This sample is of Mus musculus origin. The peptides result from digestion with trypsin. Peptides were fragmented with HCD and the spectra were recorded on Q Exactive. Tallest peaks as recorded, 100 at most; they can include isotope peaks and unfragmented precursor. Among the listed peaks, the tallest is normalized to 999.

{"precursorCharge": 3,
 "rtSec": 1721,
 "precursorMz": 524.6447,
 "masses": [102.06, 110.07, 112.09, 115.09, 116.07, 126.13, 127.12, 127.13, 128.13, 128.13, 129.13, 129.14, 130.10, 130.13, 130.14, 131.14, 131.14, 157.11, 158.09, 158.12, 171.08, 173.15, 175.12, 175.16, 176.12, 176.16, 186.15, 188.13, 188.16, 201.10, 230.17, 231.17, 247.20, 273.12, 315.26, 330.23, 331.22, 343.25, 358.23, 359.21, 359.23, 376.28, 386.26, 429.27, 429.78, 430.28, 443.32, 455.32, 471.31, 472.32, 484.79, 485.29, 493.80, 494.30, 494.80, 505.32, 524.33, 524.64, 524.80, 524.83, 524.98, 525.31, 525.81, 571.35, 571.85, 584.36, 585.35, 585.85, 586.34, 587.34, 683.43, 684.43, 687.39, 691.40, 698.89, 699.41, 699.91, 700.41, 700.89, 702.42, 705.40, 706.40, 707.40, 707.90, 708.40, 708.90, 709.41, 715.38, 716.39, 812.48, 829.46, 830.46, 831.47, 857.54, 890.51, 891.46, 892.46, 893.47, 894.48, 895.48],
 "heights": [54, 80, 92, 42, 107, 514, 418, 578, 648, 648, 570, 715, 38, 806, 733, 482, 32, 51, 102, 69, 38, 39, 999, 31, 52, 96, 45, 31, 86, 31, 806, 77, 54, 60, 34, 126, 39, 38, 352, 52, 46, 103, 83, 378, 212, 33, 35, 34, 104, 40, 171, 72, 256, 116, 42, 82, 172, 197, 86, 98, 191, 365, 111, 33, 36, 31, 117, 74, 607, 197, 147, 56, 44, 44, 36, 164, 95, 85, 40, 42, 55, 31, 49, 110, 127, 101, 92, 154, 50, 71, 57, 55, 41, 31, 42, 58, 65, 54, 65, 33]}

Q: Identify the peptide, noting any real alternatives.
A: [TMT6plex]-QLDEPK[TMT6plex]LDR
Confidence: secure, 99%

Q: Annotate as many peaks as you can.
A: 175.12 = y1, 857.54 = y5, 429.27 = y5²⁺, 493.80 = y6²⁺, 358.23 = b1, 471.31 = b2, 586.34 = b3, 715.38 = b4, 585.35 = b6²⁺, 699.41 = b8²⁺, 157.11 = y1-H2O, 158.09 = y1-NH3, 273.12 = y2-NH3, 484.79 = y6-H2O²⁺, 330.23 = a1, 443.32 = a2, 687.39 = a4, 524.64 = precursor³⁺, 455.32 = internal PK[TMT6plex], 584.36 = internal EPK[TMT6plex], 683.43 = internal PK[TMT6plex]LD, 102.06 = Imm-E, 112.09 = Imm-R-NH3, 230.17 = cleaved tag, 126.13 = tag reporter, 127.12 = tag reporter, 127.13 = tag reporter, 128.13 = tag reporter, 128.13 = tag reporter, 129.13 = tag reporter, 129.14 = tag reporter, 130.13 = tag reporter, 130.14 = tag reporter, 131.14 = tag reporter, 131.14 = tag reporter, 176.12 = y1 13C, 231.17 = cleaved tag 13C, 359.23 = b1 13C, 429.78 = y5²⁺ 13C, 430.28 = y5²⁺ 13C2, 472.32 = b2 13C, 485.29 = y6-H2O²⁺ 13C, 494.30 = y6²⁺ 13C, 494.80 = y6²⁺ 13C2, 524.98 = precursor³⁺ 13C, 585.85 = b6²⁺ 13C, 587.34 = b3 13C, 684.43 = internal PK[TMT6plex]LD 13C, 699.91 = b8²⁺ 13C, 700.41 = b8²⁺ 13C2, 716.39 = b4 13C

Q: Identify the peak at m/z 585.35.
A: The peak at m/z 585.35 is b6²⁺: the first 6 residues (QLDEPK), charge 2+.

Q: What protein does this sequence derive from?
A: Eukaryotic translation initiation factor 4B (Eif4b, Q8BGD9), residues 390 to 398.

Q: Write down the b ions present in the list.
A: b1, b2, b3, b4, b6 and b8.